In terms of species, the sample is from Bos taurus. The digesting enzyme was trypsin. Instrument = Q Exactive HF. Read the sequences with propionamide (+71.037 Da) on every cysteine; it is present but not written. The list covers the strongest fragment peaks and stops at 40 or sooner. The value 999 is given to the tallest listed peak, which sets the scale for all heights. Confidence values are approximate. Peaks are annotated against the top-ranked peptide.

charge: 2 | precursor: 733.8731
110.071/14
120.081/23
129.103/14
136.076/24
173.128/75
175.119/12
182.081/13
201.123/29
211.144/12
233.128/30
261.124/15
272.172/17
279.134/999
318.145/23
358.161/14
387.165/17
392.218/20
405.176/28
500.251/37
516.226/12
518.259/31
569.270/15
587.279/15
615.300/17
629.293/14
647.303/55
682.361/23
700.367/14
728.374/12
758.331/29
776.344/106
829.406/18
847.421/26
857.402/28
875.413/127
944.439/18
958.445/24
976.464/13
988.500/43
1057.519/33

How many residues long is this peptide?
It contains 13 residues.

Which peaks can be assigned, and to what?
y1 +Y at 182.081, y2 +P at 279.134, y3 +I at 392.218, b2 +SI at 201.123, b5 +PYG at 518.259, b8 +SLE at 847.421, b9 +E at 976.464, y2-H2O at 261.124, y9-H2O at 988.500, b5-H2O at 500.251, b6-H2O at 587.279, b7-H2O at 700.367, b8-H2O at 829.406, b9-H2O at 958.445, b10-H2O at 1057.519, a2 at 173.128, int(IP) at 211.144, int(PYG) at 318.145, int(EEV) at 358.161, int(PYGS) at 405.176, int(PYGSLE) at 647.303, imm Y at 136.076

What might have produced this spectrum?
1. SIPYGSLEEVIPY, probability 99%

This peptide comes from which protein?
Hydroxyproline dehydrogenase (PRODH2, A6QQ74), residues 409 to 421.

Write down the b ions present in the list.
b2, b5, b8 and b9.